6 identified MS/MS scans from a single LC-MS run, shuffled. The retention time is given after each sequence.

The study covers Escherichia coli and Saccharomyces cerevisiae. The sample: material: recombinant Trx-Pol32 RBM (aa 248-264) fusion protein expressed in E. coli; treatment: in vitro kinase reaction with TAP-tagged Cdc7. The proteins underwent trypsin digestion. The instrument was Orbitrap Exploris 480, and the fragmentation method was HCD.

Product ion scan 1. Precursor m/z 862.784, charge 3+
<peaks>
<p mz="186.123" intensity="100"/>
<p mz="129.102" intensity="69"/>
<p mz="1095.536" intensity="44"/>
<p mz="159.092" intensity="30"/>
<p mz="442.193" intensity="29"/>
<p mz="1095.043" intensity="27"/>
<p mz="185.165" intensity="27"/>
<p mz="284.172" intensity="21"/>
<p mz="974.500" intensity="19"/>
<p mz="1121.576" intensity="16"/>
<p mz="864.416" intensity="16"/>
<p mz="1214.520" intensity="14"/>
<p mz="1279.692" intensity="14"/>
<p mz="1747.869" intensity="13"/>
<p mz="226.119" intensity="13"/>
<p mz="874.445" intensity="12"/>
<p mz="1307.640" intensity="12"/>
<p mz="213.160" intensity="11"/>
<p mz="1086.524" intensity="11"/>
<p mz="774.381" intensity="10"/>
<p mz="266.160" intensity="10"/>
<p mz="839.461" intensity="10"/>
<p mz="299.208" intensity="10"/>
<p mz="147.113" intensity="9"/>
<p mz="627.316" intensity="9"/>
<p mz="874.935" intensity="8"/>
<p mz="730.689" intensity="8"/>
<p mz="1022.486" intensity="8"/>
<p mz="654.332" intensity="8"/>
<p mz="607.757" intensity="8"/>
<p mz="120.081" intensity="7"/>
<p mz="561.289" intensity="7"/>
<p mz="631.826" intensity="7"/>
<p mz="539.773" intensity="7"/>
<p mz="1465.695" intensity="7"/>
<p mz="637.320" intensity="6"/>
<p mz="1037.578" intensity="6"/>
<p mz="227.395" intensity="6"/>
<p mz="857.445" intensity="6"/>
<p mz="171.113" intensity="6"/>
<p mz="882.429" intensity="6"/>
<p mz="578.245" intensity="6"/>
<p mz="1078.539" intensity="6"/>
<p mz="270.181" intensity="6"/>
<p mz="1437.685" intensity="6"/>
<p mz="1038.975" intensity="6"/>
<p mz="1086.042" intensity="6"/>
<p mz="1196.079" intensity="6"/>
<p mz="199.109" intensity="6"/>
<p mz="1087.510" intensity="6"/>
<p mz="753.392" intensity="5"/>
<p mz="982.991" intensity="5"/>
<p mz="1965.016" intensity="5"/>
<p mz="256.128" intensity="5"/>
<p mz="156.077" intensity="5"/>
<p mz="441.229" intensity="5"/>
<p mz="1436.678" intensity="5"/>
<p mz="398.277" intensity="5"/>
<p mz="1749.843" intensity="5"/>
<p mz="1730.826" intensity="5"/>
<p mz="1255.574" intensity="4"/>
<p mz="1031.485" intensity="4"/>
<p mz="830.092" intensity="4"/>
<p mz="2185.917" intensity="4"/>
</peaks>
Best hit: VLGKPQTDPTLEWFLSHCHIHK (99%)
Ion assignments: 186.12 = internal GK, 129.10 = y(1)-H2O, 1095.54 = b(19)(2+), 159.09 = immonium W, 442.19 = internal PQTD, 1095.04 = y(18)(2+), 185.17 = a(2), 284.17 = y(2), 974.50 = y(8), 1121.58 = y(9), 1279.69 = b(12), 1747.87 = y(14), 226.12 = internal PQ, 874.45 = y(14)(2+), 1307.64 = y(10), 213.16 = b(2), 1086.52 = b(19)-H2O(2+), 774.38 = y(6), 266.16 = y(2)-H2O, 839.46 = b(8), 299.21 = internal LGK, 147.11 = y(1), 627.32 = internal PTLEW, 654.33 = y(10)(2+), 120.08 = immonium F, 561.29 = y(9)(2+), 631.83 = b(12)-NH3(2+), 637.32 = y(5), 1037.58 = b(10), 171.11 = internal LG, 270.18 = b(3), 1437.69 = y(11)+i, 1086.04 = y(18)-H2O(2+), 199.11 = internal PT, 1436.68 = y(11), 398.28 = b(4), 1730.83 = y(14)-NH3
RT (min): 41.8

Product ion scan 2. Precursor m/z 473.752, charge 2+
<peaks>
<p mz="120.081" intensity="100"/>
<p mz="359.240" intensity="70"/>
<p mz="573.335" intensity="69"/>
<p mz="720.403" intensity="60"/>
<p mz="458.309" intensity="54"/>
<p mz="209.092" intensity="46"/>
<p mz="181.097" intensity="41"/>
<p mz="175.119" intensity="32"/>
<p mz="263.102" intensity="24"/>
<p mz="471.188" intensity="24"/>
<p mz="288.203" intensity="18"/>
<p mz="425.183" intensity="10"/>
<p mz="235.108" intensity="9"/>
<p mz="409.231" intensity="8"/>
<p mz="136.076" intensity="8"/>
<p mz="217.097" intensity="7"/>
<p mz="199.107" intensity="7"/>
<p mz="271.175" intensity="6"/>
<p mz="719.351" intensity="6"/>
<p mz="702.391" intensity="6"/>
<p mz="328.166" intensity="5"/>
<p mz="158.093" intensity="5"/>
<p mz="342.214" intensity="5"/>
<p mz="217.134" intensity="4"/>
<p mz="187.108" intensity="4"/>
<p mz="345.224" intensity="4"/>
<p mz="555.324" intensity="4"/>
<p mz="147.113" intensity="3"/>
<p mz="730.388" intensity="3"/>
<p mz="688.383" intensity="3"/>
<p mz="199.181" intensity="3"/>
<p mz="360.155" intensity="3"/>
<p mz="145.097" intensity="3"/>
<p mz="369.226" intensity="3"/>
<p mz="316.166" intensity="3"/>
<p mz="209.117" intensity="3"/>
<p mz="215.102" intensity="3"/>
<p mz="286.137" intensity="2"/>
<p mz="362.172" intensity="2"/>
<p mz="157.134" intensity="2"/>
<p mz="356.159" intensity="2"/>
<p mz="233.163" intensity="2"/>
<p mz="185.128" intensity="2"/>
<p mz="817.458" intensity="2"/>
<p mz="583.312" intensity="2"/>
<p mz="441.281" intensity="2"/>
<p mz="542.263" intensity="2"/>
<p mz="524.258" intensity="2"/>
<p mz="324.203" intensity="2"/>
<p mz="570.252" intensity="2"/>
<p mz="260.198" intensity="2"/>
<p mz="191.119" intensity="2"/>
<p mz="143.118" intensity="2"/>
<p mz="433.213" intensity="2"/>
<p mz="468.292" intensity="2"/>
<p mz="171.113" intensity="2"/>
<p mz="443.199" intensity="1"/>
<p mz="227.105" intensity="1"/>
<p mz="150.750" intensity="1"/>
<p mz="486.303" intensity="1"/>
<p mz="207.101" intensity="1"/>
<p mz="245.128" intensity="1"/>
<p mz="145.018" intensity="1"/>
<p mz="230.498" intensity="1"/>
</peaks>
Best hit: EPFDVALR (99%)
Ion assignments: 120.08 = immonium F, 359.24 = y(3), 573.34 = y(5), 720.40 = y(6), 458.31 = y(4), 209.09 = b(2)-H2O, 175.12 = y(1), 263.10 = internal FD, 471.19 = b(4)-H2O, 288.20 = y(2), 235.11 = internal FD-CO, 409.23 = y(7)(2+), 199.11 = a(2), 271.18 = y(2)-NH3, 702.39 = y(6)-H2O, 158.09 = y(1)-NH3, 342.21 = y(3)-NH3, 217.13 = internal PF-CO, 187.11 = internal DV-CO, 555.32 = y(5)-H2O, 360.16 = internal PFD, 215.10 = internal DV, 286.14 = internal DVA, 362.17 = internal FDV, 157.13 = internal AL-CO, 356.16 = b(3)-H2O, 185.13 = internal AL, 817.46 = y(7), 441.28 = y(4)-NH3, 570.25 = b(5)-H2O, 143.12 = internal VA-CO, 171.11 = internal VA, 227.11 = b(2), 245.13 = internal PF
RT (min): 35.1

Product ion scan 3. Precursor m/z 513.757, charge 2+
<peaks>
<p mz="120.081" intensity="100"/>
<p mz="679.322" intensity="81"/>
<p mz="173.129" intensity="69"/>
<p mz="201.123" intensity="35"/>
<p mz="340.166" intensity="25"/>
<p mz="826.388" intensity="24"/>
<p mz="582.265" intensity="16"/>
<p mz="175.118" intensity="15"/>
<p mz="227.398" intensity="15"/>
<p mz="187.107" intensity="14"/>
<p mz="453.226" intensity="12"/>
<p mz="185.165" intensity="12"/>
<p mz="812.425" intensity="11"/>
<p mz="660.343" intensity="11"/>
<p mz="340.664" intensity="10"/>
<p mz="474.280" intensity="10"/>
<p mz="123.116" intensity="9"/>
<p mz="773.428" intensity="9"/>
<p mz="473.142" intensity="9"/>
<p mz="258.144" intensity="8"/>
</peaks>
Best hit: SLFPEMFR (99%)
Ion assignments: 120.08 = immonium F, 679.32 = y(5), 173.13 = a(2), 201.12 = b(2), 340.17 = y(5)(2+), 826.39 = y(6), 582.27 = y(4), 175.12 = y(1), 453.23 = y(3)
RT (min): 46.2

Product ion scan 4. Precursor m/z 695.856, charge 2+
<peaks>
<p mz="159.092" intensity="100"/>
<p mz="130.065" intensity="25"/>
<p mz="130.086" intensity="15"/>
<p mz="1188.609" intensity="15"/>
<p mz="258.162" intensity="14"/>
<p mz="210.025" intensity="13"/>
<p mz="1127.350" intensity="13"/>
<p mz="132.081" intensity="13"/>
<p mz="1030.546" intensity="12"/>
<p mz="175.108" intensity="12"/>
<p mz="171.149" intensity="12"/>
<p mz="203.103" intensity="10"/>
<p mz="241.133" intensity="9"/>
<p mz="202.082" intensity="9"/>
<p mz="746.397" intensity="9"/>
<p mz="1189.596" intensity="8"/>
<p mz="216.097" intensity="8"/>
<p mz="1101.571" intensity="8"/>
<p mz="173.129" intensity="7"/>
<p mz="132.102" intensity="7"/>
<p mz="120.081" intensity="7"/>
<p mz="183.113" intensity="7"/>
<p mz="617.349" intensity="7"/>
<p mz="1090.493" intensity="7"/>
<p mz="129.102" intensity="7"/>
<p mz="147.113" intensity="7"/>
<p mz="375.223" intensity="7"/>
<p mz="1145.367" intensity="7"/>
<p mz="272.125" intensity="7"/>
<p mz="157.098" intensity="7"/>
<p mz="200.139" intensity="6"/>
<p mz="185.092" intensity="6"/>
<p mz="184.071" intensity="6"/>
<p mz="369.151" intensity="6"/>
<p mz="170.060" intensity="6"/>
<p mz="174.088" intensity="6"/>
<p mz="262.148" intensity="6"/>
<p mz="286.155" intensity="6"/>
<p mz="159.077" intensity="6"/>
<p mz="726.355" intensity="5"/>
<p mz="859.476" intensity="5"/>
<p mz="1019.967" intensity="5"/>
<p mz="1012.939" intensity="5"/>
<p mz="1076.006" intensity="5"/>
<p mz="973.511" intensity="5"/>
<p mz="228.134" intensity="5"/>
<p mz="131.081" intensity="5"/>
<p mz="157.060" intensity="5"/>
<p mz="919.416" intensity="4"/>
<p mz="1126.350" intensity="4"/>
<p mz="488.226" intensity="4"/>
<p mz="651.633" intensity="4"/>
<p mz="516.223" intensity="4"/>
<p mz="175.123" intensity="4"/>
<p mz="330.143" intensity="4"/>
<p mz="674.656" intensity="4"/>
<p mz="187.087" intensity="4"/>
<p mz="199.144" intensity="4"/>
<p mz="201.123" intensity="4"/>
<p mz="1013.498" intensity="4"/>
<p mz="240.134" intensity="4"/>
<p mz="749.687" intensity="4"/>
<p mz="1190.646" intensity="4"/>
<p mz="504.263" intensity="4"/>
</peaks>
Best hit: TTSAGNIELELDK (99%)
Ion assignments: 130.09 = y(1)-NH3, 1188.61 = y(11), 1030.55 = y(9), 175.11 = a(2), 203.10 = b(2), 746.40 = y(6), 216.10 = internal SAG, 1101.57 = y(10), 617.35 = y(5), 129.10 = y(1)-H2O, 147.11 = y(1), 375.22 = y(3), 272.13 = b(3)-H2O, 185.09 = b(2)-H2O, 859.48 = y(7), 973.51 = y(8), 330.14 = internal SAGN, 1013.50 = y(9)-NH3, 504.26 = y(4)
RT (min): 32.1

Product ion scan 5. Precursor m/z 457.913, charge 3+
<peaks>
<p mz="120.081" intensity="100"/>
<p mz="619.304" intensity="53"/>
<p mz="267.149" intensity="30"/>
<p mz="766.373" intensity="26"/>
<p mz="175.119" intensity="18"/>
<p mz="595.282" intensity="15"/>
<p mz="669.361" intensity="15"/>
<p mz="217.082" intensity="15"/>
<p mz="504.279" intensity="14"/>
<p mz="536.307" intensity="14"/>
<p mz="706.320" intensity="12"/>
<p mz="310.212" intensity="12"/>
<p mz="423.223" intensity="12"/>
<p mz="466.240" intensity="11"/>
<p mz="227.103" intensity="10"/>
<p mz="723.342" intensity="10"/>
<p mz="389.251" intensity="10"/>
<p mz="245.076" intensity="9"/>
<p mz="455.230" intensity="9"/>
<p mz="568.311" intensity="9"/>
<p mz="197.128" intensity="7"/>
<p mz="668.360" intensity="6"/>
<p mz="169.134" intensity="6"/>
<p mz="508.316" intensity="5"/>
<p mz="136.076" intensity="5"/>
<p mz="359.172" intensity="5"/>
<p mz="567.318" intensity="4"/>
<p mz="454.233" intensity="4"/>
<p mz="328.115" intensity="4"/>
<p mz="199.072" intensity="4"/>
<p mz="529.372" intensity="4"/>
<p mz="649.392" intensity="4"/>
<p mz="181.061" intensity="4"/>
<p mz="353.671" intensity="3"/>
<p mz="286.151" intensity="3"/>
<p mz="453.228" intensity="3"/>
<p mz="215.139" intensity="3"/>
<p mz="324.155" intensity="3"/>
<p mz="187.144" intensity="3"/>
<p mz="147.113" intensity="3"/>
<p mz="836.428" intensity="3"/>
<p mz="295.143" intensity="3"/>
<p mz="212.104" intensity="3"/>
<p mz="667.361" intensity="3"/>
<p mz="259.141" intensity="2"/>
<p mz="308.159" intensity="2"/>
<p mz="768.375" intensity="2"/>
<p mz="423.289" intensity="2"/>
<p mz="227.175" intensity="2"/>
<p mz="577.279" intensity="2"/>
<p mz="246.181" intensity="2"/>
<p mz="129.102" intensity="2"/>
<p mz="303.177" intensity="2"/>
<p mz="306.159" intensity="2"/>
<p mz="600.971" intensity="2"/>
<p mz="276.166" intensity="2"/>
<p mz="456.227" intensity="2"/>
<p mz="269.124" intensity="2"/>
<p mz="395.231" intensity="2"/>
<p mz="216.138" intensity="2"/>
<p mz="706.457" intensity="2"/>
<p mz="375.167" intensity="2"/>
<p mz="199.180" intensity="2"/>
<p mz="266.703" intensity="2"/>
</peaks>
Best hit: PEPVLLQEYQR (99%)
Ion assignments: 175.12 = y(1), 595.28 = y(4), 536.31 = b(5), 706.32 = y(5)-NH3, 310.21 = internal PVL, 423.22 = b(4), 466.24 = y(3), 227.10 = b(2), 723.34 = y(5), 508.32 = a(5), 136.08 = immonium Y, 649.39 = b(6), 286.15 = y(2)-NH3, 324.16 = b(3), 836.43 = y(6), 303.18 = y(2), 395.23 = a(4)
RT (min): 35.0

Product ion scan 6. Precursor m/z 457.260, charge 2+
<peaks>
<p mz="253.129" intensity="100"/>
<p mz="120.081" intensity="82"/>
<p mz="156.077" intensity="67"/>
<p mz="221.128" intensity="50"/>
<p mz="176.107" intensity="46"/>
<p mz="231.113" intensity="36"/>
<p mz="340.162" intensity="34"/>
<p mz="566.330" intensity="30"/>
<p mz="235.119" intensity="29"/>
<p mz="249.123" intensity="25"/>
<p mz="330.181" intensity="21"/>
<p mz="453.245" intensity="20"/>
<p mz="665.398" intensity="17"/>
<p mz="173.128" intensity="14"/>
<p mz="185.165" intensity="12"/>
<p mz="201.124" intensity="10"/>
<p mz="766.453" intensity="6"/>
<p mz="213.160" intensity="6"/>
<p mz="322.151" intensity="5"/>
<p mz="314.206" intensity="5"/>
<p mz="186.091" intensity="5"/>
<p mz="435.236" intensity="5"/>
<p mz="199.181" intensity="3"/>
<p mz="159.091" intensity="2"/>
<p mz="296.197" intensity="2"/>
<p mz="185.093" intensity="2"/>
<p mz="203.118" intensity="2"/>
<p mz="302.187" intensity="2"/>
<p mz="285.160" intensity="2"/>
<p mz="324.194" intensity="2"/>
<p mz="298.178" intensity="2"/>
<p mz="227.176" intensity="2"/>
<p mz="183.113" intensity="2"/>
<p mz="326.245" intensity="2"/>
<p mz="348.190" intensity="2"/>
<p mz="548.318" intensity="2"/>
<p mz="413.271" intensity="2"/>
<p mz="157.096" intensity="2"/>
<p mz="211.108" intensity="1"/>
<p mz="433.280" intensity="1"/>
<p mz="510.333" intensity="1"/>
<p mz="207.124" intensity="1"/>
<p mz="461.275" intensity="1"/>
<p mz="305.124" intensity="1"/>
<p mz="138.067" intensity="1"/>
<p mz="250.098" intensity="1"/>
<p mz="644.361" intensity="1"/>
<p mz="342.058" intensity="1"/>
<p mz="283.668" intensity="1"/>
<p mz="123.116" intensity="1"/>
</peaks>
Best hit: FTVLISPH (99%)
Ion assignments: 253.13 = y(2), 120.08 = immonium F, 156.08 = y(1), 221.13 = a(2), 231.11 = b(2)-H2O, 340.16 = y(3), 566.33 = y(5), 235.12 = y(2)-H2O, 249.12 = b(2), 330.18 = b(3)-H2O, 453.25 = y(4), 665.40 = y(6), 173.13 = internal TV-CO, 185.17 = internal VL-CO, 201.12 = internal TV, 766.45 = y(7), 213.16 = internal VL, 322.15 = y(3)-H2O, 314.21 = internal TVL, 435.24 = y(4)-H2O, 199.18 = internal LI-CO, 296.20 = internal TVL-H2O, 185.09 = internal SP, 324.19 = y(6)-H2O(2+), 298.18 = internal ISP, 227.18 = internal LI, 183.11 = internal TV-H2O, 326.25 = internal VLI, 348.19 = b(3), 548.32 = y(5)-H2O, 157.10 = internal SP-CO, 433.28 = a(4), 461.28 = b(4), 138.07 = y(1)-H2O, 283.67 = y(5)(2+)
RT (min): 36.8